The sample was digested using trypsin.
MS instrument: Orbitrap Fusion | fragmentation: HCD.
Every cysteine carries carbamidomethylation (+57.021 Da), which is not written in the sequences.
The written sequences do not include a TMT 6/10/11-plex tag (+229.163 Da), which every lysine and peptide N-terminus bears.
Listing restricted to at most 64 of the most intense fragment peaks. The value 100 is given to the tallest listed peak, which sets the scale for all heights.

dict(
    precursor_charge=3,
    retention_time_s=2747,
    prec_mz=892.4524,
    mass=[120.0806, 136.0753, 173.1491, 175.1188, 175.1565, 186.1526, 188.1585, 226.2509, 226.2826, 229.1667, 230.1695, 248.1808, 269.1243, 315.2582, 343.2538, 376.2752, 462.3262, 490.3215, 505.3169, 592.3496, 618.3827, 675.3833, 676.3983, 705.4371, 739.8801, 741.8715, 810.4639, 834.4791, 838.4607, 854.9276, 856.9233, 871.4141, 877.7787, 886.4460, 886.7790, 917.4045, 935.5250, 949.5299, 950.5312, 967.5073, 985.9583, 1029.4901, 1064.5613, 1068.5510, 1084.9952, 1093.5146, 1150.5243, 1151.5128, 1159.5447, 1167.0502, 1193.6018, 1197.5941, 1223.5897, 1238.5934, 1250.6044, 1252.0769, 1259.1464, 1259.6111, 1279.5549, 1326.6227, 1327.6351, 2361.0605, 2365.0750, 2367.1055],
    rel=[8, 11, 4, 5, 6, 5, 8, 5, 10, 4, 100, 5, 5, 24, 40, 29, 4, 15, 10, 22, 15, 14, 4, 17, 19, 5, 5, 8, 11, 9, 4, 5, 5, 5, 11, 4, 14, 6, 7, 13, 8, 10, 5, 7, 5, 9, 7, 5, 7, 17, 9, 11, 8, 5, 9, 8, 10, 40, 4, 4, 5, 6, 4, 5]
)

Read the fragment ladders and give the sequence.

Precursor record: m/z 892.4524 | charge 3+ | neutral mass 2674.335 Da.

y ladder, read from the C-terminal end, beginning with water plus a proton (19.018):
y1 376.2752: +357.2574 = K(+229.16)
y2 505.3169: +129.0417 = E
y3 592.3496: +87.0327 = S
y4 705.4371: +113.0875 = L/I
y5 834.4791: +129.0420 = E
y6 935.5250: +101.0459 = T
y7 1064.5613: +129.0363 = E
y8 1193.6018: +129.0405 = E
From the last y ion up to MH+: 1481.74 = an unresolved gap

The b series goes from the N-terminus, and its starting value is a proton (1.007):
b1 343.2538: +342.2465 = L/I with the terminal +229.16
b2 490.3215: +147.0677 = F
b3 618.3827: +128.0612 = Q
b5 838.4607: +220.0780 = perhaps G + Y (order unknown)
b6 967.5073: +129.0466 = E
b7 1068.5510: +101.0437 = T
b8 1197.5941: +129.0431 = E
b9 1326.6227: +129.0286 = E

Between the cleavages of b 1326.6227 and y 1193.6018, by the precursor mass: 156.13 = R

That gives LFQ<220.0780>ETEEREETELSEK; these steps do not settle the rest. Each L may be isoleucine.

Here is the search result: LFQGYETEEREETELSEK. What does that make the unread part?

220.0780: GY, 220.085 by calculation
Peptide mass: 2674.338 Da (calculated).

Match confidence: 0.99
Fragment assignments:
* 230.1695 = cleaved tag
* 343.2538 = b_1+
* 376.2752 = y_1+
* 315.2582 = a_1+
* 592.3496 = y_3+
* 739.8801 = y_10++
* 1167.0502 = y_17++
* 705.4371 = y_4+
* 490.3215 = b_2+
* 618.3827 = b_3+
* 935.5250 = y_6+
* 967.5073 = b_6+
* 838.4607 = b_5+
* 1197.5941 = b_8+
* 886.7790 = parent-NH3+++
* 136.0753 = immonium Y
* 505.3169 = y_2+
* 1029.4901 = y_15++
* 1193.6018 = y_8+
* 1093.5146 = y_16++
* 854.9276 = y_12++
* 834.4791 = y_5+
* 120.0806 = immonium F
* 985.9583 = b_14++
* 1150.5243 = b_17++
* 1068.5510 = b_7+
* 1064.5613 = y_7+
* 1084.9952 = y_16-NH3++
* 1327.6351 = b_9+ isotope
* 886.4460 = parent-H2O+++
* 810.4639 = a_5+
* 741.8715 = b_10++
* 1326.6227 = b_9+
* 462.3262 = a_2+